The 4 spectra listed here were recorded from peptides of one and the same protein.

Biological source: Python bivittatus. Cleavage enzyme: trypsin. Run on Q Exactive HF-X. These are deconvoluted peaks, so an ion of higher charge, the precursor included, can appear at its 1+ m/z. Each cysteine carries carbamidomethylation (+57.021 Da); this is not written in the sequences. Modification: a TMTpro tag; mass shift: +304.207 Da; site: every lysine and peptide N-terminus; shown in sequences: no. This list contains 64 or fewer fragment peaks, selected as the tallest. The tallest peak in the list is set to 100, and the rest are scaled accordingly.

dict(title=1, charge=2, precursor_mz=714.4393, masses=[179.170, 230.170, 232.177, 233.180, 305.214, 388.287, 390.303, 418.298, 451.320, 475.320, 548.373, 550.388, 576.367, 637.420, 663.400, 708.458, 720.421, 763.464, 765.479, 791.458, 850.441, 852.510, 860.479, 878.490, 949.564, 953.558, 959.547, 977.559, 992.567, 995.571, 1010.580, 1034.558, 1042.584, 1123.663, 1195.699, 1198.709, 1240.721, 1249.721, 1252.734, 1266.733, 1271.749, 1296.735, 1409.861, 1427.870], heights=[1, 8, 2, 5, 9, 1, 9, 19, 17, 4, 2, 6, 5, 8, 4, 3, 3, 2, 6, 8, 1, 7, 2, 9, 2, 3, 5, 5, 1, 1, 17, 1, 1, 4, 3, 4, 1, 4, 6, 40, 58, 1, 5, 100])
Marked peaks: 451.320: y1 | 550.388: y2 | 637.420: y3 | 708.458: y4 | 765.479: y5 | 852.510: y6 | 953.558: y7 | 1010.580: y8 | 418.298: b1 | 475.320: b2 | 576.367: b3 | 663.400: b4 | 720.421: b5 | 791.458: b6 | 878.490: b7 | 977.559: b8 | 992.567: y8-H2O | 860.479: b7-H2O | 959.547: b8-H2O | 390.303: a1 | 548.373: a3 | 763.464: a6 | 949.564: a8 | 1427.870: precursor | 305.214: whole tag
Assignment: IGTSGASVK
Estimated probability: 0.99
Other possibilities: -

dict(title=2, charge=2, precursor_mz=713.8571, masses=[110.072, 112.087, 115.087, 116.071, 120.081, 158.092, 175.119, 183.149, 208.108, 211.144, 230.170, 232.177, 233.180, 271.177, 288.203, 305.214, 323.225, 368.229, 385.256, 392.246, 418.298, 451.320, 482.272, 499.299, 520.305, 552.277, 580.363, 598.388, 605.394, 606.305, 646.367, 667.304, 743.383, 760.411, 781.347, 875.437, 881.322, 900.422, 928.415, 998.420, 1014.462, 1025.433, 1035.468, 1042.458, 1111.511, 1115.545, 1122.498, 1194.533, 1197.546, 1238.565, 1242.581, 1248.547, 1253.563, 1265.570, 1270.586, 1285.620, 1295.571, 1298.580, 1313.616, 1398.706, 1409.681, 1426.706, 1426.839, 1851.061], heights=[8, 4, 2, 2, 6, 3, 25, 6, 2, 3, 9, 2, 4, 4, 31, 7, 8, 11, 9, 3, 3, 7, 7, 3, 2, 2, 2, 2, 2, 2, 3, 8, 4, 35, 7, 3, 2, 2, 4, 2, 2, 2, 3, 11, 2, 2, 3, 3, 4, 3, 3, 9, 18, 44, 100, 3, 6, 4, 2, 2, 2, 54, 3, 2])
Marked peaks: 175.119: y1 | 288.203: y2 | 385.256: y3 | 499.299: y4 | 646.367: y5 | 760.411: y6 | 875.437: y7 | 1035.468: y8 | 392.246: b1 | 552.277: b2 | 667.304: b3 | 781.347: b4 | 928.415: b5 | 1042.458: b6 | 158.092: y1-NH3 | 271.177: y2-NH3 | 368.229: y3-NH3 | 482.272: y4-NH3 | 743.383: y6-NH3 | 1025.433: b6-NH3 | 900.422: a5 | 1014.462: a6 | 1426.706: precursor | 112.087: immonium R-NH3 | 120.081: immonium F | 305.214: whole tag
Assignment: SCDNFNPIR
Estimated probability: 0.99
Other possibilities: -

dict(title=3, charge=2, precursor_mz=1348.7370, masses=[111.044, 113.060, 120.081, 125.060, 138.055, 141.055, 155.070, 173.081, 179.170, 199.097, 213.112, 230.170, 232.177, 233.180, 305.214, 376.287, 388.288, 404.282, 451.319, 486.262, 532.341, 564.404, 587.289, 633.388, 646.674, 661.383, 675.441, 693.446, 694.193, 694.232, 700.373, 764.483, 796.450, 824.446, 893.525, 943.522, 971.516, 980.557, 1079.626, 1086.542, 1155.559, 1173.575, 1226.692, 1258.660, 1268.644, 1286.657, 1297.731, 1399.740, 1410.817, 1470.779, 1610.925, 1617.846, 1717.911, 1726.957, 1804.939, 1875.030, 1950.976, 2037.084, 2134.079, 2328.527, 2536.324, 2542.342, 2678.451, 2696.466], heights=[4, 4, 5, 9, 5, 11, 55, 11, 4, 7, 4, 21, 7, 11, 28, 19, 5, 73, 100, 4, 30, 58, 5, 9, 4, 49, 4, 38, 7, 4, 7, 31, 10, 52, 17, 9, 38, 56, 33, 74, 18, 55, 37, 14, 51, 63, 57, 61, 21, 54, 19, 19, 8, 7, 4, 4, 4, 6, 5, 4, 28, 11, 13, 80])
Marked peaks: 451.319: y1 | 564.404: y2 | 693.446: y3 | 764.483: y4 | 893.525: y5 | 980.557: y6 | 1079.626: y7 | 1226.692: y8 | 1297.731: y9 | 1410.817: y10 | 1610.925: y12 | 404.282: b1 | 532.341: b2 | 661.383: b3 | 824.446: b4 | 971.516: b5 | 1086.542: b6 | 1173.575: b7 | 1286.657: b8 | 1399.740: b9 | 1470.779: b10 | 1617.846: b11 | 675.441: y3-H2O | 1155.559: b7-H2O | 1268.644: b8-H2O | 376.287: a1 | 633.388: a3 | 796.450: a4 | 943.522: a5 | 1258.660: a8 | 2696.466: precursor | 120.081: immonium F | 305.214: whole tag
Assignment: VQEYFDSLIAFVSEAEIK
Estimated probability: 0.99
Other possibilities: -

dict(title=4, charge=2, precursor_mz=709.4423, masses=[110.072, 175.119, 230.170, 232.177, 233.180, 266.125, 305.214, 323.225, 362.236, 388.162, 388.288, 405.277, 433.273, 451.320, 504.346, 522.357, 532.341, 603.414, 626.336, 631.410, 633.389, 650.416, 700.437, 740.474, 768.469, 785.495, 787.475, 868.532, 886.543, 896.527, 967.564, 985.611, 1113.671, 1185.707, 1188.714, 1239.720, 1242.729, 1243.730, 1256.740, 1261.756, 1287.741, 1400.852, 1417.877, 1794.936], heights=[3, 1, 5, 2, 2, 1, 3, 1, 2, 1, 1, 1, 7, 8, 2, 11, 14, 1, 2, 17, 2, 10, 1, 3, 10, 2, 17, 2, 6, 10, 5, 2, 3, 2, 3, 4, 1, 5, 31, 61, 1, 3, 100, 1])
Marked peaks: 451.320: y1 | 522.357: y2 | 650.416: y3 | 787.475: y4 | 886.543: y5 | 985.611: y6 | 362.236: b1 | 433.273: b2 | 532.341: b3 | 631.410: b4 | 768.469: b5 | 896.527: b6 | 967.564: b7 | 633.389: y3-NH3 | 405.277: a2 | 504.346: a3 | 603.414: a4 | 740.474: a5 | 868.532: a6 | 700.437: precursor-H2O 2+ | 1417.877: precursor | 110.072: immonium H | 305.214: whole tag
Assignment: GAVVHQAK
Estimated probability: 0.99
Other possibilities: -

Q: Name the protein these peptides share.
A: Apolipoprotein B-100 (APOB, A0A9F3QUS3).